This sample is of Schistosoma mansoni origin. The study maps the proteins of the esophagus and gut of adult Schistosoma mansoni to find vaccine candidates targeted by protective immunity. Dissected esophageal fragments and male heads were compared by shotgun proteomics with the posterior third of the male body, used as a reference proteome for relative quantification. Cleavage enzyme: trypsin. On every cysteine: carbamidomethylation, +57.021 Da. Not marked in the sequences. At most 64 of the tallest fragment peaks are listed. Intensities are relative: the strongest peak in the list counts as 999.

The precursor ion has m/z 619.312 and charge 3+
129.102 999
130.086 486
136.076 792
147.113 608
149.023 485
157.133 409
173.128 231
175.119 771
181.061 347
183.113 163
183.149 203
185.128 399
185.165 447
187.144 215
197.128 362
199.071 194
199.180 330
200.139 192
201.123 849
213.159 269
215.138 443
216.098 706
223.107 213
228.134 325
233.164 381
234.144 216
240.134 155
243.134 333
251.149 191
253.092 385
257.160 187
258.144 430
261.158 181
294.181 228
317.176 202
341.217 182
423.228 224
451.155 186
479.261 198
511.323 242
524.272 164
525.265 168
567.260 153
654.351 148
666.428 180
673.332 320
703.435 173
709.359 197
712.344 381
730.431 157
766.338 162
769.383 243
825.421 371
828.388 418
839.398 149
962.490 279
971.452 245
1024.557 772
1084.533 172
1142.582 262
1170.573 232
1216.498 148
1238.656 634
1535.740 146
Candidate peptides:
#1 DKLANMVLFDNATFEK	fairly confident, 90%
Formula: C83H130N20O26S
Calculated mass: 1854.9186 Da
Cleavages seen: 7 of 15
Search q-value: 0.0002
Residues the ladder does not order: D1-M6, F9-D10, N11-A12, F14-E15
Peaks accounted for:
129.102 999 y1-H2O
130.086 486 y1-NH3
136.076 792 ?
147.113 608 y1
149.023 485 ?
157.133 409 ?
173.128 231 ?
175.119 771 ?
181.061 347 ?
183.113 163 ?
183.149 203 ?
185.128 399 ?
185.165 447 ?
187.144 215 ?
197.128 362 ?
199.071 194 ?
199.180 330 ?
200.139 192 ?
201.123 849 ?
213.159 269 ?
215.138 443 ?
216.098 706 ?
223.107 213 ?
228.134 325 ?
233.164 381 ?
234.144 216 ?
240.134 155 ?
243.134 333 ?
251.149 191 ?
253.092 385 ?
257.160 187 ?
258.144 430 y2-H2O
261.158 181 ?
294.181 228 ?
317.176 202 ?
341.217 182 ?
423.228 224 y3
451.155 186 ?
479.261 198 ?
511.323 242 ?
524.272 164 y4
525.265 168 b5-NH3
567.260 153 ?
654.351 148 ?
666.428 180 ?
673.332 320 b6
703.435 173 ?
709.359 197 y6
712.344 381 ?
730.431 157 ?
766.338 162 ?
769.383 243 ?
825.421 371 ?
828.388 418 ?
839.398 149 ?
962.490 279 ?
971.452 245 y8
1024.557 772 ?
1084.533 172 y9
1142.582 262 ?
1170.573 232 ?
1216.498 148 ?
1238.656 634 ?
1535.740 146 ?